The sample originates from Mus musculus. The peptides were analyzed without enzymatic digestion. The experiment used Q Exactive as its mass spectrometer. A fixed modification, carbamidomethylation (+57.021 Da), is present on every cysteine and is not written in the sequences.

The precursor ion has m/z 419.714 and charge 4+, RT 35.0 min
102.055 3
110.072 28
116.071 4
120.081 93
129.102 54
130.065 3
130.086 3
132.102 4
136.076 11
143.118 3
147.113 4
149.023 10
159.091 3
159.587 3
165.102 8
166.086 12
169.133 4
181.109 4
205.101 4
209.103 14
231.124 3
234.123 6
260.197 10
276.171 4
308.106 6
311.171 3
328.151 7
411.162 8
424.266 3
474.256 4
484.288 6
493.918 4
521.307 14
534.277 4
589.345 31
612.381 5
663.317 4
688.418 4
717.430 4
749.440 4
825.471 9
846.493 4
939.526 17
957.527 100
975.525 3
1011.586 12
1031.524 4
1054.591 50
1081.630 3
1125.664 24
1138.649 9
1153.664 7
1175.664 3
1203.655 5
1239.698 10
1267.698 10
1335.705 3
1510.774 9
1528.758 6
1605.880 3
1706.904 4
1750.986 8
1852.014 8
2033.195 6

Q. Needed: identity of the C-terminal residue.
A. The residue is phenylalanine (F).

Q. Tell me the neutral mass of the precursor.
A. 1674.827 Da, found by subtracting 1.00728 from the m/z and multiplying the difference by 4.

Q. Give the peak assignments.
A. 166.086 y1 +F, 589.345 y5, 688.418 y6 +V, 825.471 y7 +H, 1081.630 y10 +AGK, 1138.649 y11 +G, 1239.698 y12 +T, 1528.758 y14 +CE, 308.106 b2 +FC, 1510.774 b14, 424.266 internal VPRA, 102.055 imm E, 110.072 imm H, 120.081 imm F

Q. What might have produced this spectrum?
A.
  FCETGAGKHVPRAVF (99%)

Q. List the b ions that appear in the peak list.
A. b2 and b14.

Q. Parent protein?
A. Tubulin alpha-4A chain (Tuba4a, P68368), residues 53 to 67.

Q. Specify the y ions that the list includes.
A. y1, y5, y6, y7, y10, y11, y12 and y14.